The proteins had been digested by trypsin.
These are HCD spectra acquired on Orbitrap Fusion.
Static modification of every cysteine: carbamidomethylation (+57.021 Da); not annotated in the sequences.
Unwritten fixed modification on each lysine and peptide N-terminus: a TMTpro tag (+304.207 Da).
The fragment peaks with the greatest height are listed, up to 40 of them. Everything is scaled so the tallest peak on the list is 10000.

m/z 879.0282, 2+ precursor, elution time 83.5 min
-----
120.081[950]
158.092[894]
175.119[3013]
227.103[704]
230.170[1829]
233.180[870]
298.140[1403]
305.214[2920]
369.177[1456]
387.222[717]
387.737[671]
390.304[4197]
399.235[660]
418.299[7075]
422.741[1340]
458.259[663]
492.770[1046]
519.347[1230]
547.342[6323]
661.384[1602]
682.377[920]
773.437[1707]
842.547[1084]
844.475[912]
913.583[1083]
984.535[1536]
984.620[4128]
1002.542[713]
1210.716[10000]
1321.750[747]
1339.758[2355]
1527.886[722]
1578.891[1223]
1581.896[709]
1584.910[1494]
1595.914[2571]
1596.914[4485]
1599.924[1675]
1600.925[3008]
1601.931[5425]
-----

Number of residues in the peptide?
13 residues.

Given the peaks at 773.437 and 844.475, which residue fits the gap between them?
The residue mass of alanine (A) is 71.037, which matches the gap of 71.038.

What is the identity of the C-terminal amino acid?
Arginine, i.e. R.

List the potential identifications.
LEPEAASLLLQLR (0.99)

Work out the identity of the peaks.
175.119	y1
842.547	y7
913.583	y8
984.620	y9
1210.716	y11
1339.758	y12
418.299	b1
547.342	b2
773.437	b4
844.475	b5
1002.542	b7
158.092	y1-NH3
399.235	y3-NH3
1321.750	y12-H2O
661.384	y12-H2O(2+)
984.535	b7-H2O
390.304	a1
519.347	a2
227.103	int. EP
298.140	int. PEA
369.177	int. PEAA
305.214	whole tag

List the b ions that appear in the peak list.
b1, b2, b4, b5 and b7.